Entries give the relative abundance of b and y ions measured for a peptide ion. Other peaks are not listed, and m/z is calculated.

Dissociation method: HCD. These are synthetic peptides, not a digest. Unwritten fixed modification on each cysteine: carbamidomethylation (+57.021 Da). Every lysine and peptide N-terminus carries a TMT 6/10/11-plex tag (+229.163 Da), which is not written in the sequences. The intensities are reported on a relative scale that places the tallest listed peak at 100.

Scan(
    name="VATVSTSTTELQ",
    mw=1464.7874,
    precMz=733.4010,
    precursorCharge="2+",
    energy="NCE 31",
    ms2=[
    (147.076,100,"y1"),
    (260.160,71,"y2"),
    (329.239,12,"b1"),
    (389.203,2,"y3"),
    (400.276,11,"b2"),
    (501.323,19,"b3"),
    (600.392,41,"b4"),
    (687.424,27,"b5"),
    (788.472,25,"b6"),
    (875.504,19,"b7"),
    (976.551,11,"b8"),
    (1077.599,8,"b9"),
    (1206.641,28,"b10"),
    (1319.726,6,"b11")
]
)

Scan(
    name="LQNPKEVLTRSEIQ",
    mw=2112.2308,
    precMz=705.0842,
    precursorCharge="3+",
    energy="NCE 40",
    ms2=[
    (147.076,68,"y1"),
    (260.160,19,"y2"),
    (343.254,87,"b1"),
    (471.313,68,"b2"),
    (476.235,2,"y4"),
    (520.337,33,"b5++"),
    (584.858,67,"b6++"),
    (585.356,100,"b3"),
    (632.336,8,"y5"),
    (634.392,51,"b7++"),
    (682.409,3,"b4"),
    (690.934,29,"b8++"),
    (733.384,13,"y6"),
    (741.458,13,"b9++"),
    (764.948,48,"y11++"),
    (821.970,14,"y12++"),
    (846.468,16,"y7"),
    (885.999,13,"y13++"),
    (927.546,6,"b12++"),
    (945.536,17,"y8"),
    (1074.579,14,"y9"),
    (1528.890,5,"y11"),
    (1642.932,2,"y12")
]
)

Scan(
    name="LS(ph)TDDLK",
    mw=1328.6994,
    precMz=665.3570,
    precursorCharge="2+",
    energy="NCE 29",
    ms2=[
    (343.254,44,"b1"),
    (376.276,39,"y1"),
    (489.360,100,"y2"),
    (510.253,15,"b2"),
    (604.387,46,"y3"),
    (719.414,10,"y4"),
    (726.327,12,"b4"),
    (820.461,30,"y5"),
    (841.354,18,"b5"),
    (954.438,3,"b6"),
    (987.460,6,"y6")
]
)

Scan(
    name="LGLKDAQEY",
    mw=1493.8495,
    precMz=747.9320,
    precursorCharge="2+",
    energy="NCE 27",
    ms2=[
    (182.081,1,"y1"),
    (343.254,15,"b1"),
    (400.276,4,"b2"),
    (435.812,8,"b4++"),
    (493.326,100,"b5++"),
    (513.360,5,"b3"),
    (528.845,10,"b6++"),
    (592.874,33,"b7++"),
    (657.395,69,"b8++"),
    (870.618,2,"b4"),
    (982.504,3,"y6"),
    (985.645,3,"b5"),
    (1056.682,2,"b6"),
    (1095.588,2,"y7"),
    (1152.610,12,"y8")
]
)

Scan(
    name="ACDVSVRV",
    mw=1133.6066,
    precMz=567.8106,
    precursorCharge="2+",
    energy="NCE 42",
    ms2=[
    (118.086,4,"y1"),
    (274.187,14,"y2"),
    (301.207,16,"b1"),
    (373.256,12,"y3"),
    (460.288,45,"y4"),
    (509.271,13,"b7++"),
    (559.356,39,"y5"),
    (576.265,100,"b3"),
    (674.383,3,"y6"),
    (675.333,24,"b4"),
    (762.365,41,"b5"),
    (834.414,8,"y7"),
    (861.434,12,"b6")
]
)

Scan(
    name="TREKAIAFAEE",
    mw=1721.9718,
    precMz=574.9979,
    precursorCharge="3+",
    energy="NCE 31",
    ms2=[
    (148.060,64,"y1"),
    (244.163,3,"b2++"),
    (277.103,13,"y2"),
    (308.684,3,"b3++"),
    (348.140,6,"y3"),
    (487.319,3,"b2"),
    (522.832,6,"b5++"),
    (566.246,3,"y5"),
    (579.374,23,"b6++"),
    (614.893,48,"b7++"),
    (688.427,87,"b8++"),
    (696.888,3,"y10++"),
    (723.945,100,"b9++"),
    (788.467,74,"b10++")
]
)

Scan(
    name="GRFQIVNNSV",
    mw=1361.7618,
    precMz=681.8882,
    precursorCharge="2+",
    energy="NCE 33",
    ms2=[
    (118.086,3,"y1"),
    (205.118,18,"y2"),
    (287.192,2,"b1"),
    (319.161,8,"y3"),
    (416.256,20,"b5++"),
    (433.204,8,"y4"),
    (443.293,6,"b2"),
    (465.790,33,"b6++"),
    (522.811,55,"b7++"),
    (532.273,3,"y5"),
    (579.833,100,"b8++"),
    (590.361,5,"b3"),
    (623.349,99,"b9++"),
    (645.357,2,"y6"),
    (718.420,8,"b4"),
    (831.504,12,"b5"),
    (930.572,20,"b6"),
    (1044.615,14,"b7"),
    (1158.658,5,"b8"),
    (1245.690,1,"b9")
]
)

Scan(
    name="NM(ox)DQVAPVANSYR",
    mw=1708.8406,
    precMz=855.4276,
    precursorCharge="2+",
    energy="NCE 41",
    ms2=[
    (175.119,90,"y1"),
    (338.182,24,"y2"),
    (344.213,80,"b1"),
    (403.711,1,"y7++"),
    (425.214,18,"y3"),
    (491.249,4,"b2"),
    (539.257,15,"y4"),
    (606.275,23,"b3"),
    (610.294,21,"y5"),
    (709.363,6,"y6"),
    (734.334,28,"b4"),
    (806.416,70,"y7"),
    (833.402,15,"b5"),
    (877.453,58,"y8"),
    (904.440,20,"b6"),
    (976.521,38,"y9"),
    (1100.561,1,"b8"),
    (1104.580,100,"y10"),
    (1219.607,27,"y11"),
    (1285.641,1,"b10")
]
)

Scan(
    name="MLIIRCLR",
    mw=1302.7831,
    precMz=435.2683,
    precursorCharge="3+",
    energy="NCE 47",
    ms2=[
    (175.119,41,"y1"),
    (288.203,8,"y2"),
    (359.213,3,"y5++"),
    (361.211,100,"b1"),
    (415.755,2,"y6++"),
    (428.786,4,"b5++"),
    (448.234,15,"y3"),
    (472.297,3,"y7++"),
    (474.295,58,"b2"),
    (587.379,10,"b3")
]
)